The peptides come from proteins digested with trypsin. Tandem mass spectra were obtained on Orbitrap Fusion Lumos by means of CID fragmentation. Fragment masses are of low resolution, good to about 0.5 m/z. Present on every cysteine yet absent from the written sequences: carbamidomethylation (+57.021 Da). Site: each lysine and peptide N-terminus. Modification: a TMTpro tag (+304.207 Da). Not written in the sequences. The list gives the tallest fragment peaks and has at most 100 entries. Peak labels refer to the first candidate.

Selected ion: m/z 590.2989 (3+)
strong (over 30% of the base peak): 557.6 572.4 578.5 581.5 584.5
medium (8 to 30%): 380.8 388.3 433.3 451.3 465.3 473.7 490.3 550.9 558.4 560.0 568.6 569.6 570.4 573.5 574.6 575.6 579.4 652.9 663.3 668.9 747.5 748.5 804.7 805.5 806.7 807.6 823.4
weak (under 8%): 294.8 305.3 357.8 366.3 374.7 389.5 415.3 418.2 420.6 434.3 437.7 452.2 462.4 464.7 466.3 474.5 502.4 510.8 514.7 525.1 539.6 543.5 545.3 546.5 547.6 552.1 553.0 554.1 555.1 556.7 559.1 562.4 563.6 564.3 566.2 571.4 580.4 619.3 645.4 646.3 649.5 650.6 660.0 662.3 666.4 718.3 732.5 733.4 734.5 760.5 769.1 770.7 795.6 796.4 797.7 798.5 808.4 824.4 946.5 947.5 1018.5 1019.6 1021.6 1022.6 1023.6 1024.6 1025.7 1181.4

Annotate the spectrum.
| m/z | ion |
|---|---|
| 433.3 | y1-18 |
| 451.3 | y1 |
| 452.2 | y1+i |
| 465.3 | b1 |
| 466.3 | b1+i |
| 473.7 | y5^2 |
| 562.4 | b2 |
| 584.5 | prec-18^3 |
| 652.9 | y8^2 |
| 663.3 | b3 |
| 748.5 | y3 |
| 823.4 | b4 |
| 824.4 | b4+i |
| 946.5 | y5 |
| 947.5 | y5+i |
| 1021.6 | b6 |
| 1181.4 | b7 |

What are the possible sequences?
CPTCPTCHK
Match probability: 98%
Next best: none close

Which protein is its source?
Ig gamma-2B chain C region (Igh-1a, P20761), residues 106 to 114 (shared; other genes: 1).

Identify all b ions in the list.
b1, b2, b3, b4, b6 and b7.

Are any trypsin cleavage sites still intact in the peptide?
No.